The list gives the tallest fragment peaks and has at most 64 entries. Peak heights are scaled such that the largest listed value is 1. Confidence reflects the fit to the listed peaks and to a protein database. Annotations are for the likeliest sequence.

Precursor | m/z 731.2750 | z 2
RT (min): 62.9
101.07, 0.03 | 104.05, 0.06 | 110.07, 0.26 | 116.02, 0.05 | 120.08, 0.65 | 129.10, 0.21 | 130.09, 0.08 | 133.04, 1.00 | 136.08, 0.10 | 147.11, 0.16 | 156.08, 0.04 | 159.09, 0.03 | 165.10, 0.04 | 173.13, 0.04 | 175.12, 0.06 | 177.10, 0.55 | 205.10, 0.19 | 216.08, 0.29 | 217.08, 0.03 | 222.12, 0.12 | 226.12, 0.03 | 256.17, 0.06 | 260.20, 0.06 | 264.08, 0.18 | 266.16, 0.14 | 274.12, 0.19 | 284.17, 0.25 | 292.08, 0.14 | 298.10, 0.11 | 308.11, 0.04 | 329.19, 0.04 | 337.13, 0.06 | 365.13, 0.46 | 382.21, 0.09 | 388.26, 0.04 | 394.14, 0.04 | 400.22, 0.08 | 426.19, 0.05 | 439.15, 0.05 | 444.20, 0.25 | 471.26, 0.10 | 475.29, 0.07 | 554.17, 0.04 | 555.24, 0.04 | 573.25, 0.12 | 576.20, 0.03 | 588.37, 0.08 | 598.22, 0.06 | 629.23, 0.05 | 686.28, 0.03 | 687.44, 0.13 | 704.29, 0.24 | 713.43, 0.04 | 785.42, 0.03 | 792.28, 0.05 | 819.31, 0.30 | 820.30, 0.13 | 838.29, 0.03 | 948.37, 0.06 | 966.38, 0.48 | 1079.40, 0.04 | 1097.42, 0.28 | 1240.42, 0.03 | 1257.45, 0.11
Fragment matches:
y1 +K: 147.11
y2 +H: 284.17
y3 +C[+57.0215]: 444.20
y4 +E: 573.25
y5 +M: 704.29
y6 +D: 819.31
y7 +F: 966.38
y8 +M: 1097.42
y9 +C[+57.0215]: 1257.45
y9(2+): 629.23
b2 +GF: 205.10
b3 +C[+57.0215]: 365.13
y1-18: 129.10
y1-17: 130.09
y2-18: 266.16
y3-18: 426.19
y5-18: 686.28
y7-18: 948.37
y8-18: 1079.40
y9-17: 1240.42
a2: 177.10
a3: 337.13
internal-C[+57.0215]M-28: 264.08
internal-C[+57.0215]M: 292.08
internal-C[+57.0215]H: 298.10
internal-FC[+57.0215]: 308.11
internal-MFD: 394.14
internal-FC[+57.0215]M: 439.15
internal-C[+57.0215]MFD: 554.17
immonium M: 104.05
immonium H: 110.07
immonium F: 120.08
immonium C(cam): 133.04
Match: GFC[+57.0215]MFDMEC[+57.0215]HK (prob. 0.99)
Modified residues: carbamidomethylation on C3 and carbamidomethylation on C9
Calculated monoisotopic mass: 1460.5345 Da
Precursor mass error: +0.6 ppm
Matched intensity: 75%
Cleavages seen: 9 of 10
From protein: Cytochrome P450 3A4 (CYP3A4, P08684)
Location: 56-66
Measured neutral mass: 1460.535 Da

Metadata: The sample comes from Homo sapiens. The sample: material: liver tissue; method: LC-MS/MS, Q Exactive HF. The protease here was trypsin. Dissociation method: HCD.